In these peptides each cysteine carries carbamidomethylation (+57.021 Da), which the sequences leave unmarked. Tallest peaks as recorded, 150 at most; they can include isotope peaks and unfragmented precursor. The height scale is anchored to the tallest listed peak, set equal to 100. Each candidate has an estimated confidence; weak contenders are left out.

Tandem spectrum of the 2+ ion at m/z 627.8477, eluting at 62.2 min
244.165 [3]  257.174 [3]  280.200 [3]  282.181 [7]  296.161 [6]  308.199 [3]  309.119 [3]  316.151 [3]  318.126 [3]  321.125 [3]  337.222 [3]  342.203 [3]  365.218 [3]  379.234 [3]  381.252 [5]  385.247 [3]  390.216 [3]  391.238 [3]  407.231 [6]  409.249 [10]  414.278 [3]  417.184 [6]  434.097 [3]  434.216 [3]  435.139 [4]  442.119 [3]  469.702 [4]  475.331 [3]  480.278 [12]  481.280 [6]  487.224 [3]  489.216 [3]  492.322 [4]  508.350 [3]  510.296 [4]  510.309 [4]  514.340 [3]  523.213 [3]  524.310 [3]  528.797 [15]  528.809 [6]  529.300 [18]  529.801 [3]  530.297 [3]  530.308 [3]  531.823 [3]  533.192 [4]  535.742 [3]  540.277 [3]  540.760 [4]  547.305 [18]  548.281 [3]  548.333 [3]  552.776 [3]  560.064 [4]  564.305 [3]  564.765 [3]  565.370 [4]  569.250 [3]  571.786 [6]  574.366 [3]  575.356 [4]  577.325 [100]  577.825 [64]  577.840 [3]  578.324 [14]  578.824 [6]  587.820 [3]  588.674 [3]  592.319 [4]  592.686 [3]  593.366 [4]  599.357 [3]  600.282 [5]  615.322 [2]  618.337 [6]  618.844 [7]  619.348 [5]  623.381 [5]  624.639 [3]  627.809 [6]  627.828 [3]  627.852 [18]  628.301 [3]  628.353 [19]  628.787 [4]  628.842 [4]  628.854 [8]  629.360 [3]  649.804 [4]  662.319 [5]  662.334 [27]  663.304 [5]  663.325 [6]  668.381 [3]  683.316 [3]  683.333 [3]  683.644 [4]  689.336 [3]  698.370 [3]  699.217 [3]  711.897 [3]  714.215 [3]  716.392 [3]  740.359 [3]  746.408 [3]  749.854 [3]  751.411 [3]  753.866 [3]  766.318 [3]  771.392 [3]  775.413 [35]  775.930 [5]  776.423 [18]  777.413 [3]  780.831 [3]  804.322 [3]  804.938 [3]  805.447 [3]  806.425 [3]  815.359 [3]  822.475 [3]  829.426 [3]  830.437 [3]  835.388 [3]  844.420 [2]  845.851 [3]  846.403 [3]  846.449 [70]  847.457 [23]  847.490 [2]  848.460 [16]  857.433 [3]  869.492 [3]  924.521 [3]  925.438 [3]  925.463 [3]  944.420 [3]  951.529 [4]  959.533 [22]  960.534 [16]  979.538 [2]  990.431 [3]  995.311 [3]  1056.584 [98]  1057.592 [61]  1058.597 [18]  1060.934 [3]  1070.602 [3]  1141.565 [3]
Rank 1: TPPLAIDLVCR
Conf.: firm
Modified residues: only the fixed ones; Explained intensity: 70%; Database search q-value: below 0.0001; Neutral mass: 1253.681 Da; Order not fixed by the main ion series: V9-R11
Assignments: 282.181: int(PLA) | 296.161: b3 | 308.199: int(PPL) | 318.126: y2-NH3 | 342.203: int(IDL) | 379.234: int(PPLA) | 381.252: a4 | 391.238: b4-H2O | 409.249: b4 | 434.216: y3 | 480.278: b5 | 481.280: b5 M+1 | 492.322: int(PPLAI) | 510.296: int(PLAID) | 528.797: y9 2+ | 529.300: y9 2+ M+1 | 529.801: y9 2+ M+2 | 530.297: y9 2+ M+3 | 547.305: y4 | 565.370: a6 | 575.356: b6-H2O | 577.325: y10 2+ | 577.825: y10 2+ M+1 | 578.324: y10 2+ M+2 | 578.824: y10 2+ M+3 | 593.366: b6 | 618.844: p-H2O 2+ | 619.348: p-H2O 2+ M+1 | 623.381: int(PLAIDL) | 627.852: p 2+ | 628.353: p 2+ M+1 | 628.854: p 2+ M+2 | 629.360: p 2+ M+3 | 662.334: y5 | 775.413: y6 | 776.423: y6 M+1 | 829.426: y7-NH3 | 830.437: y7-NH3 M+1 | 846.449: y7 | 847.457: y7 M+1 | 848.460: y7 M+2 | 959.533: y8 | 960.534: y8 M+1 | 1056.584: y9 | 1057.592: y9 M+1 | 1058.597: y9 M+2

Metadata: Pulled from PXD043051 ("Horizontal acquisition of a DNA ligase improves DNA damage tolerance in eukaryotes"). The biological material was derived from Adineta vaga. Sample details: material: whole animal soluble protein extract. The digest was prepared with trypsin. Instrument: timsTOF Pro.